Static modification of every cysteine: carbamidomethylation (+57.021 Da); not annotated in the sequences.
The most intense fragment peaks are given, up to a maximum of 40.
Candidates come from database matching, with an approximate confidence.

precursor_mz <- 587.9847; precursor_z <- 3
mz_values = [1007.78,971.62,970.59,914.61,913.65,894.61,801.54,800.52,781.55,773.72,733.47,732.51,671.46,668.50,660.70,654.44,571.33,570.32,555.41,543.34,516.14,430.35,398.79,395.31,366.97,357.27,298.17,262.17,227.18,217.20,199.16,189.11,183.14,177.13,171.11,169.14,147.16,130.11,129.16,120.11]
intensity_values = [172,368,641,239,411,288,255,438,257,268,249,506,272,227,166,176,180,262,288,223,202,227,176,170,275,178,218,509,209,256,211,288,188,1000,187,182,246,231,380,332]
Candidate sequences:
1. ESPEAIFKQPIDIFK (0.90)
Modifications: none | Chemical formula: C83H128N18O24 | Explained intensity: 32% | Backbone bonds with an ion: 4 of 14 | Protein's organism: Exaiptasia diaphana | Observed mass: 1760.932 Da
Interpreted peaks: {"147.16": "y1", "732.51": "y6", "366.97": "y6²⁺", "660.70": "y11²⁺", "773.72": "y13²⁺", "217.20": "b2", "129.16": "y1-H2O", "199.16": "b2-H2O", "555.41": "b10-H2O²⁺", "189.11": "a2", "516.14": "b9²⁺ or y13³⁺", "120.11": "immonium F", "733.47": "y6 isotope"}

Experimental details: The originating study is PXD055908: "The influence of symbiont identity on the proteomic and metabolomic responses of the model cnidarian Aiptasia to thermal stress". The sample was obtained from Exaiptasia diaphana. Sample conditions: material: host tissue fraction (symbionts removed). Protein digestion was performed with trypsin. Instrument: Orbitrap Fusion Lumos, HCD. Fragment m/z values are accurate only to about 0.5.